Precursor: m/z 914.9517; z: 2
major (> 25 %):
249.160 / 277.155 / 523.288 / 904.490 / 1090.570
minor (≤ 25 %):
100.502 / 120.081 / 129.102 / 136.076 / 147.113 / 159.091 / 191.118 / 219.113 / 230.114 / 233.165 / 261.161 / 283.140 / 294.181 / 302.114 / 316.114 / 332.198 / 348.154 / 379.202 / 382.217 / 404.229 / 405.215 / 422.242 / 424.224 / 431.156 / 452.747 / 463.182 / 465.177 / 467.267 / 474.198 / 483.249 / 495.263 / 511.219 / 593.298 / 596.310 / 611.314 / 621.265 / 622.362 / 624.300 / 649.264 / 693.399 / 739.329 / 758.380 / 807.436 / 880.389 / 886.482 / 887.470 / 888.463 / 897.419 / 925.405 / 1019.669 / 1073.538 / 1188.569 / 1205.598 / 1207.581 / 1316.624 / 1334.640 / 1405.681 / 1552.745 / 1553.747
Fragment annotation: 904.490 is y8, 277.155 is b2, 249.160 is a2, 523.288 is y4, 1090.570 is y9, 136.076 is imm Y, 1205.598 is y10, 424.224 is b3, 1334.640 is y11, 1405.681 is y12, 120.081 is imm F, 463.182 is internal-FAED, 1553.747 is y13+i, 294.181 is y2, 219.113 is internal-FA, 1552.745 is y13, 622.362 is y5, 348.154 is internal-FAE, 807.436 is y7, 693.399 is y6, 191.118 is internal-FA-CO, 739.329 is b6, 495.263 is b4, 422.242 is y3, 316.114 is internal-AED, 887.470 is y8-NH3, 611.314 is internal-PNAVTQ, 147.113 is y1, 925.405 is b7, 283.140 is internal-PNA, 261.161 is internal-LF, 332.198 is internal-LFA, 1316.624 is y11-H2O, 897.419 is a7, 405.215 is y3-NH3, 159.091 is imm W, 404.229 is y3-H2O, 302.114 is internal-DW, 1073.538 is y9-NH3, 467.267 is a4, 624.300 is b5, 452.747 is y8²⁺, 596.310 is a5, 230.114 is internal-TQ, 129.102 is y1-H2O, 886.482 is y8-H2O, 1188.569 is y10-NH3, 233.165 is internal-LF-CO, 431.156 is internal-EDW
Hits:
- YLFAEDWPNAVTQFK, probability 99%
Elemental formula: C88H121N19O24; Error: +3.1 ppm; Share of listed intensity explained: 92%; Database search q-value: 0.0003; Species: Cellulophaga lytica; Observed mass: 1827.889 Da

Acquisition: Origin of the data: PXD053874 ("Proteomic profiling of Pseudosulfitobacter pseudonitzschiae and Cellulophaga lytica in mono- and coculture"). The study covers Cellulophaga lytica and Pseudosulfitobacter pseudonitzschiae. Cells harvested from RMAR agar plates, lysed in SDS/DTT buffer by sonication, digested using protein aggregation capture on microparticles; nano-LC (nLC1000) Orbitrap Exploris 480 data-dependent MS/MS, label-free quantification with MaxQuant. The sample: material: cells from agar colonies; medium: RMAR agar (1.2% agar). Cleaved with trypsin. Instrument = Orbitrap Exploris 480; fragmentation = HCD.